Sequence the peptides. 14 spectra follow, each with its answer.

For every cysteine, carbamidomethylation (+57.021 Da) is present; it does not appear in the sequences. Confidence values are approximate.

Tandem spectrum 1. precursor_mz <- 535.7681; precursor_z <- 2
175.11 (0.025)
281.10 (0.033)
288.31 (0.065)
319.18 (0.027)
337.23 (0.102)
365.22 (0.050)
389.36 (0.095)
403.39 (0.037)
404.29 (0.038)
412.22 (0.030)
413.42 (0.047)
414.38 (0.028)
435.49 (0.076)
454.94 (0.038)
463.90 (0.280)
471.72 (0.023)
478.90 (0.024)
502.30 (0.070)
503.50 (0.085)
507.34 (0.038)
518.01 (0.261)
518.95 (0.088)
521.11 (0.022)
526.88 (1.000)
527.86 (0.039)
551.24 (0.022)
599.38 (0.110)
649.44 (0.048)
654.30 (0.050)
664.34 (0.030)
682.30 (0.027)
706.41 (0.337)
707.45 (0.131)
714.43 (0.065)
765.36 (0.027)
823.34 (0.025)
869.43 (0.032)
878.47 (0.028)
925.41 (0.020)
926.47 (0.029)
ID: GSGYGM[Oxidation]LTIR - 99%
Identified fragments:
p-H2O^2+	526.88
y6	706.41
y8^2+	463.90
y6 M+1	707.45
a4	337.23
y3	389.36
y7^2+	435.49
y4	502.30
y2	288.31
b4	365.22
y5	649.44
b5-H2O	404.29
y9^2+	507.34
y7	869.43
b7-H2O	664.34
y8	926.47
b9-H2O	878.47
b8-H2O	765.36
b7	682.30
y1	175.11
b6-H2O	551.24

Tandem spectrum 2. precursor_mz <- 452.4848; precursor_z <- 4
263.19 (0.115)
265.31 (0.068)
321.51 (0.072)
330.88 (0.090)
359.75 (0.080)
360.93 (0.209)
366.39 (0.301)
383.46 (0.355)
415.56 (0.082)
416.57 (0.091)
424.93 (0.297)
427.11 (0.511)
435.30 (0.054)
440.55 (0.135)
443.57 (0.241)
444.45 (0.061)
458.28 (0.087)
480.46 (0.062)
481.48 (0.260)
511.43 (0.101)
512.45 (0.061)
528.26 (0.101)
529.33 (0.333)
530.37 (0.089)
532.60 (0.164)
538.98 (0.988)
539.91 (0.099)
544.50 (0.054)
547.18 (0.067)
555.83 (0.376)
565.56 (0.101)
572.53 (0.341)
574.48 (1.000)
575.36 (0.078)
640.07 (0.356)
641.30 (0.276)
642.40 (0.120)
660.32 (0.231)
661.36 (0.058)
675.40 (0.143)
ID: AASDIAMADLQPTHPIR - 99%
Identified fragments:
y10^2+	574.48
y9^2+	538.98
y11^3+	427.11
y15^3+	555.83
y11^2+	640.07
y10^3+	383.46
b6	529.33
b8^2+	366.39
y7^2+	424.93
y8^2+	481.48
b7	660.32
y6^2+	360.93
y12^2+	675.40
b6 M+1	530.37
b5	458.28
y9^3+	359.75
b10^2+	480.46
b7 M+1	661.36
b11^2+	544.50

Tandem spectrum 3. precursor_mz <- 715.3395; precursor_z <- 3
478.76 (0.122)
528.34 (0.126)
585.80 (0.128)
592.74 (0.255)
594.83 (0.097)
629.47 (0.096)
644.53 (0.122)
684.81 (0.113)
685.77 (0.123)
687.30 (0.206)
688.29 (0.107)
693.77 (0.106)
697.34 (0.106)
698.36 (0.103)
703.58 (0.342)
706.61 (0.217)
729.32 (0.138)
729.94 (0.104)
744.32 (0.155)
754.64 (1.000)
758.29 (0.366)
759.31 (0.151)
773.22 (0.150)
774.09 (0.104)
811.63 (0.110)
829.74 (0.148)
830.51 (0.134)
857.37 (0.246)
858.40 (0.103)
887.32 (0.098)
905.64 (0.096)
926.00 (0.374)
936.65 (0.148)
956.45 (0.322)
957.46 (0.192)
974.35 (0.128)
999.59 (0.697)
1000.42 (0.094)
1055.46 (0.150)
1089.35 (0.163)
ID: AGGNETTLLVVDSEADDYFK - 90%
Identified fragments:
b19^2+	999.59
b18^2+	926.00
y6	758.29
b10	956.45
b9	857.37
y5	687.30
b10 M+1	957.46
y9	1089.35
b8	744.32
y6 M+1	759.31
b11	1055.46
b15^2+	729.32
b12^2+ or y10-H2O^2+	585.80
y8	974.35
b11^2+	528.34
b10^2+	478.76
y11^2+	644.53
b14-H2O^2+	684.81
y5 M+1	688.29
b14^2+	693.77
y7	887.32
y10^2+	594.83
b13^2+	629.47

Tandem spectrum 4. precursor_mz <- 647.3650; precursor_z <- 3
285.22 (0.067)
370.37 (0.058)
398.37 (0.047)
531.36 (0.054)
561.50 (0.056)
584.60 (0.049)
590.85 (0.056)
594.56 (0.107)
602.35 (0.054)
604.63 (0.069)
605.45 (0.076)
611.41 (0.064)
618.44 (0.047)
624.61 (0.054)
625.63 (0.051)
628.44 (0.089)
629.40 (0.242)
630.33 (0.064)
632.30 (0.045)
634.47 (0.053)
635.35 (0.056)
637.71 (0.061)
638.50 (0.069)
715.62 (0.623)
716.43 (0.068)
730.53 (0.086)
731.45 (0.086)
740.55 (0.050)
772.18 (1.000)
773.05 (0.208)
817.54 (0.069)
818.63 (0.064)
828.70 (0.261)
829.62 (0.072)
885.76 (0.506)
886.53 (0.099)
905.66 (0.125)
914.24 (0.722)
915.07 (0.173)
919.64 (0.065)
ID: IGNLLELVLELSEADRR - 90%
Identified fragments:
y13^2+	772.18
y16^2+	914.24
y12^2+	715.62
y15^2+	885.76
y14^2+	828.70
y5-NH3	629.40
y10^2+	594.56
y5-H2O	628.44
b3	285.22
y5-NH3 M+1	630.33
b4	398.37

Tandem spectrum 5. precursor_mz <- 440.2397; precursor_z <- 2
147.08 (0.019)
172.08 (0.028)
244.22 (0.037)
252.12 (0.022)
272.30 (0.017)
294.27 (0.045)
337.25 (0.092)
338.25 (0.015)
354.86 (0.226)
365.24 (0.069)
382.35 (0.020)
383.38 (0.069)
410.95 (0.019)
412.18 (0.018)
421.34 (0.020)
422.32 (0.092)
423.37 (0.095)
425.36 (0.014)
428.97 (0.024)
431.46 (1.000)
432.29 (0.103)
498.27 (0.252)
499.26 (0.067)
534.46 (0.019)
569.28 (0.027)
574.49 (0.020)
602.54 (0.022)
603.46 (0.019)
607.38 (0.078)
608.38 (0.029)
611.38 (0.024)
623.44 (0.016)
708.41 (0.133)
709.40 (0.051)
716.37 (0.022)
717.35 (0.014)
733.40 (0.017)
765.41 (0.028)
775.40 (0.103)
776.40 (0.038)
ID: NGPIGFFK - 99%
Identified fragments:
p-H2O^2+	431.46
y4	498.27
y6^2+	354.86
y6	708.41
y3-H2O	423.37
b5-NH3	422.32
y7^2+	383.38
b4-NH3	365.24
y4 M+1	499.26
y6 M+1	709.40
y2	294.27
y7	765.41
b2	172.08
b6-NH3	569.28
y5	611.38
b3-NH3	252.12
b7-NH3	716.37
b5-H2O	421.34
y1	147.08
b7	733.40

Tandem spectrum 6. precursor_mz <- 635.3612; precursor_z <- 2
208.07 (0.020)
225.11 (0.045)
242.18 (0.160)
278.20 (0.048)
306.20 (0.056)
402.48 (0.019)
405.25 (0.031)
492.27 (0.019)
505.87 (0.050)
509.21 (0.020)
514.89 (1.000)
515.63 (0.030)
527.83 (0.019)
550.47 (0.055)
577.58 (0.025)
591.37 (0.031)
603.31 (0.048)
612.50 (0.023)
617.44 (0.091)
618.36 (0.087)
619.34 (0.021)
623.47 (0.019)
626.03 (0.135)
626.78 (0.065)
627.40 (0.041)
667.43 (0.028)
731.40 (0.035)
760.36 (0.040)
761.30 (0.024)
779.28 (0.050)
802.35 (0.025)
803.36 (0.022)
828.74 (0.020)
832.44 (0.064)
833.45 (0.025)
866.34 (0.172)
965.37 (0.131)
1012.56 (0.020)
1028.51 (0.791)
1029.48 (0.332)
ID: LQPVTQTQNLK - 90%
Identified fragments:
y9^2+	514.89
y9	1028.51
y9 M+1	1029.48
b2	242.18
p-H2O^2+	626.03
y7	832.44
y5	603.31
b2-NH3	225.11
y6	731.40
b6	667.43
y7 M+1	833.45

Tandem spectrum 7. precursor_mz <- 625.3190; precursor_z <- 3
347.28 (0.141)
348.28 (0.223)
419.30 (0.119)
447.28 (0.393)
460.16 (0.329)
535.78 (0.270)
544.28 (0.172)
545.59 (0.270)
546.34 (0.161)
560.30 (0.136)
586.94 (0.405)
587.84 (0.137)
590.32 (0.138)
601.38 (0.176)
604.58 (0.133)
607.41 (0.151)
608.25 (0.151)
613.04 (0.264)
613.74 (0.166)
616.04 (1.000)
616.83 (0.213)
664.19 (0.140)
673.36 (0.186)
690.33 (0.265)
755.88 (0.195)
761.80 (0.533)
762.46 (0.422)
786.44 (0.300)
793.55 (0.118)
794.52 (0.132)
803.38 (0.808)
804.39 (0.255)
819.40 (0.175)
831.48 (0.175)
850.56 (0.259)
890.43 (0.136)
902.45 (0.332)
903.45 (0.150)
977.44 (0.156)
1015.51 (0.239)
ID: LLNDSEDTTVIEQQLR - 90%
Identified fragments:
y6	786.44
b15^2+	850.56
y5	673.36
b11^2+	601.38
y4 or y9^2+	544.28

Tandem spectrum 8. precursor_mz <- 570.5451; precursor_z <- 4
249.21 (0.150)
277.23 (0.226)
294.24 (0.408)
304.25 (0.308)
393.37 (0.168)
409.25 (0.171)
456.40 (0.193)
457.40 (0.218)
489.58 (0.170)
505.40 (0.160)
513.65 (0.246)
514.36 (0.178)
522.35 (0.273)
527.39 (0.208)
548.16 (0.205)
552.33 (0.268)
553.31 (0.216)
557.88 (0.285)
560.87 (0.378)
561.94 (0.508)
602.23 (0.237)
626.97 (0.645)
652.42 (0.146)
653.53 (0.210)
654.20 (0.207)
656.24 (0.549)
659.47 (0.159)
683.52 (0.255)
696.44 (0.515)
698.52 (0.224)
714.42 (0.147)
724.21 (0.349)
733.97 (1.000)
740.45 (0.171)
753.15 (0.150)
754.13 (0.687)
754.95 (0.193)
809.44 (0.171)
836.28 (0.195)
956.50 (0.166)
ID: WGKPNMVTLLLDNHGIADER - 90%
Identified fragments:
y13^2+	733.97
y11^2+	626.97
y2	304.25
y12^2+	683.52
y19^3+	698.52
y8^2+ or y12^3+	456.40
b18^3+	659.47
b6	714.42

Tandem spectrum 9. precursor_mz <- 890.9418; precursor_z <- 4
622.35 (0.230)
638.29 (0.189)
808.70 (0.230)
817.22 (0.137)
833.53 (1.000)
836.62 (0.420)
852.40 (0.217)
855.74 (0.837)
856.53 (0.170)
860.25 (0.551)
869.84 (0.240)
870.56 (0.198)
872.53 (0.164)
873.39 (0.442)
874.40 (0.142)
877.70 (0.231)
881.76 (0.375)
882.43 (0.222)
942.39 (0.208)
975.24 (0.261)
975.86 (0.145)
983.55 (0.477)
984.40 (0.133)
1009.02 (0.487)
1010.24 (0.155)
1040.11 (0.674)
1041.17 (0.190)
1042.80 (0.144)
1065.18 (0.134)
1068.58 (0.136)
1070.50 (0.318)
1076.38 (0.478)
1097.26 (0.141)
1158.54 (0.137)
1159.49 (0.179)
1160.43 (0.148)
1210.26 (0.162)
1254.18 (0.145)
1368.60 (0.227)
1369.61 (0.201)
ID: TERPVNSASLSPIYDHVVLGGGQEAMDVTTTSTK - 90%
Identified fragments:
b19^2+	1040.11
b25^3+	860.25
b29^3+	1009.02
b31^3+	1076.38
b18^2+ or y9	983.55
b24^3+	836.62
y13	1368.60
y8	852.40
b9	942.39
y13 M+1	1369.61
y6	638.29
y23^2+	1210.26
b30^3+	1042.80
b21^2+	1097.26
b20^2+	1068.58

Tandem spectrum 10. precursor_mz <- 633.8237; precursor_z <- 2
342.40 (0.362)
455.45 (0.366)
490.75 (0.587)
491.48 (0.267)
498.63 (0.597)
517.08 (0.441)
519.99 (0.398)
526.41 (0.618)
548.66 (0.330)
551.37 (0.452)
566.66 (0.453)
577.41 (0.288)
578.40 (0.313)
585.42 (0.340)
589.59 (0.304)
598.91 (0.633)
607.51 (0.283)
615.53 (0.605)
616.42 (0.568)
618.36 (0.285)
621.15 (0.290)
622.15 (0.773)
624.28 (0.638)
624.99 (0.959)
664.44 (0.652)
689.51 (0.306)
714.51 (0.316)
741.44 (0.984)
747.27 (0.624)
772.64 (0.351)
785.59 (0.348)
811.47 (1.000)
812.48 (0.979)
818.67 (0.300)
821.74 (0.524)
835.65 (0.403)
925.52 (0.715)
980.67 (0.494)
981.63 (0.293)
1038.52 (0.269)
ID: DIILAYEMNGK - 99%
Identified fragments:
y6	741.44
y7	812.48
p-H2O^2+	624.99
y8	925.52
b5	526.41
y9^2+	519.99
b4	455.45
b3	342.40
y5	578.40
b6	689.51
y9	1038.52

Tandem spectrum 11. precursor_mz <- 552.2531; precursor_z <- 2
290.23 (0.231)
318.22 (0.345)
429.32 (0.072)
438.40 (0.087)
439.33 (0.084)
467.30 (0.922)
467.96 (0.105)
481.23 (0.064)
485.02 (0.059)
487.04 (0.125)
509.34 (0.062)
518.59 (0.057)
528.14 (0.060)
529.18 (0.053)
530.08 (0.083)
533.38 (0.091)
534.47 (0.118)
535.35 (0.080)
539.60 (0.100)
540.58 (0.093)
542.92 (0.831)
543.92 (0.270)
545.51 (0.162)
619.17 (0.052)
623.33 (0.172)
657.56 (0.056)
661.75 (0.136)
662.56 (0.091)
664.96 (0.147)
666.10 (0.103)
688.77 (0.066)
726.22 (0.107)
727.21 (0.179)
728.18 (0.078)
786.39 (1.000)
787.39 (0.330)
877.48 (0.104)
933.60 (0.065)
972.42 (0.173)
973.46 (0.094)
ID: MWYNAYQK - 99%
Identified fragments:
y6	786.39
p-H2O^2+	542.92
b2	318.22
y6 M+1	787.39
a2	290.23
y7	972.42
y5	623.33
y7^2+	487.04
y7 M+1	973.46
y3	438.40
b3	481.23
y4	509.34

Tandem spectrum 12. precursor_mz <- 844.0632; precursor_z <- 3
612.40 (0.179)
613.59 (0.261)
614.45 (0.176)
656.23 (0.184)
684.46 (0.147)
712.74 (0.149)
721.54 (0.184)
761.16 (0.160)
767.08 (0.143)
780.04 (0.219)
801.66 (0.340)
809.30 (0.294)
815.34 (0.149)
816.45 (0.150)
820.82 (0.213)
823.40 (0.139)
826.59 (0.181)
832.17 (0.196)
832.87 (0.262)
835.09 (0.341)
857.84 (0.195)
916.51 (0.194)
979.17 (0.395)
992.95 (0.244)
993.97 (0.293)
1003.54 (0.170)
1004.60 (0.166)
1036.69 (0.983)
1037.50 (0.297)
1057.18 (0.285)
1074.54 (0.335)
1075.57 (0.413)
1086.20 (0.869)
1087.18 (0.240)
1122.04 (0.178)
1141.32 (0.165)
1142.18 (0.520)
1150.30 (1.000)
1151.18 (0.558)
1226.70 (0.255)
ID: ACQVDNQLCSKPFQINYSTEK - 90%
Identified fragments:
y19^2+	1150.30
y17^2+	1036.69
y18^2+	1086.20
y16^2+	979.17
y13^2+	801.66
y10	1226.70
y14^2+	857.84
y12^2+	721.54
b7	816.45

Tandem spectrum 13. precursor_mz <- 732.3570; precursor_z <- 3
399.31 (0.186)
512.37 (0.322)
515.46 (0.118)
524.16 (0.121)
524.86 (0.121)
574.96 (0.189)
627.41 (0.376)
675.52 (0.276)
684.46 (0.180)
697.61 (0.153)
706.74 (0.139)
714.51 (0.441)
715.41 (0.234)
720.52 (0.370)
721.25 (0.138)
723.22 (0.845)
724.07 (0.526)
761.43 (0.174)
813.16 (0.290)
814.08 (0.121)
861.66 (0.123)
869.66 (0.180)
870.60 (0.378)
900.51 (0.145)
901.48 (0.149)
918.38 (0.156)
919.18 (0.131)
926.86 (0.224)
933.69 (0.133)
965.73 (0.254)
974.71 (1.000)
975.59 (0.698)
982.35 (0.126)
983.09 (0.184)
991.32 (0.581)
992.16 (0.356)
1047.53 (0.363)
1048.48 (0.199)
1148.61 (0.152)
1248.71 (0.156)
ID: LREEFPQFTPDKQSEDTK - 90%
Identified fragments:
b16^2+	974.71
y9 or b8	1047.53
b5	675.52
b16-H2O^2+	965.73
y10^2+ or b9^2+	574.96
b3	399.31
y10 or b9	1148.61
b7	900.51
y9^2+ or b8^2+	524.16
y9-H2O^2+ or b8-H2O^2+	515.46

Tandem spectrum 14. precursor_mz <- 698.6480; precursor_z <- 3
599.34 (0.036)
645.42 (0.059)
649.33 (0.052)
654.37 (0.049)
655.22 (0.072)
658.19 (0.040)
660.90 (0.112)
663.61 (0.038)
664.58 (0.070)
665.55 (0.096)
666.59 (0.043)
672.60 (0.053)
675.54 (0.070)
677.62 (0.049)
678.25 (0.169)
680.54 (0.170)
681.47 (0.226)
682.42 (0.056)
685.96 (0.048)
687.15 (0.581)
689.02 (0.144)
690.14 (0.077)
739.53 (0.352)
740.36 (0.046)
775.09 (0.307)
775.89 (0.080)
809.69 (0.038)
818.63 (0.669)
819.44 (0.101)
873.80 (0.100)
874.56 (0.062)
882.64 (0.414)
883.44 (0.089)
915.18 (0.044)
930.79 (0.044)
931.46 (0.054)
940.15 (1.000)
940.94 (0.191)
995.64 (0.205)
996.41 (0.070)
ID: NTDQSASTNENDLNRGETK - 90%
Identified fragments:
y17^2+	940.15
y15^2+	818.63
y16^2+	882.64
y13^2+	739.53
y14^2+	775.09
y18^3+	660.90
y11^2+	645.42

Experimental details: Sampled organism(s): Magallana gigas. Digestion protease: trypsin. The fragment scans are low resolution (about ±0.5 m/z).